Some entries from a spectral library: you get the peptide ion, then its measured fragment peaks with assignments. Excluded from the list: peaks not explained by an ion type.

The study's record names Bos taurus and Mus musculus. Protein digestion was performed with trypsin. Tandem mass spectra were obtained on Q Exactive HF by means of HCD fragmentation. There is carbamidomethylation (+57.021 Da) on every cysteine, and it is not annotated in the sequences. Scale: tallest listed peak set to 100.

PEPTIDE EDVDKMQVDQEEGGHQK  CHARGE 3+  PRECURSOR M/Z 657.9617
217.081 36 a(2)+
227.065 63 b(2)-H2O+
244.092 42 int. DQ
244.126 29 int. DK
245.076 59 b(2)+
257.161 50 y(2)-H2O+
258.143 58 y(2)-NH3+
260.104 20 int. MQ
275.171 42 y(2)+
326.135 28 b(3)-H2O+
380.165 42 int. GGHQ
526.279 100 y(5)+
569.252 34 b(5)-H2O+
637.301 45 y(6)-H2O+
655.311 69 y(6)+
700.292 63 b(6)-H2O+
701.286 26 b(6)-NH3+
784.350 70 y(7)+
828.347 64 b(7)-H2O+
846.372 28 b(7)+
895.387 57 y(8)-NH3+
912.415 27 y(8)+
1027.440 51 y(9)+
1126.491 26 y(10)+
Conf.: confident, 99%

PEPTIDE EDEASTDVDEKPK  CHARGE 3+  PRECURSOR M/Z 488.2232
102.056 67 a(1)+
129.103 100 y(1)-H2O+
130.086 29 y(1)-NH3+
147.113 43 y(1)+
217.083 44 a(2)+
226.157 21 y(2)-H2O+
227.066 77 b(2)-H2O+
244.167 68 y(2)+
245.077 36 b(2)+
356.109 43 b(3)-H2O+
501.305 38 y(4)+
509.754 21 y(9)++
616.331 99 y(5)+
715.397 48 y(6)+
830.423 65 y(7)+
931.464 21 y(8)+
Conf.: confident, 99%